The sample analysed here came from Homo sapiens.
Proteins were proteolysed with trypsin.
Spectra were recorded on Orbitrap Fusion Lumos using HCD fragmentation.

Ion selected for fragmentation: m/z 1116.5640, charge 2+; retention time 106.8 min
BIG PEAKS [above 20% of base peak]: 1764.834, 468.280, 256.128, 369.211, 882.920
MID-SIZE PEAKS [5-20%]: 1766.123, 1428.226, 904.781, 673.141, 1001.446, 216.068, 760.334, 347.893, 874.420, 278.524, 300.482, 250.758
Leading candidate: (+57.02)-TPLVPGFEC(+57.02)SGIVEALGDSVK
Match confidence: doubtful, 35%
Peak identities: y17 at 1764.834, b4 at 468.280, b2 at 256.128, b3 at 369.211, y17^2 at 882.920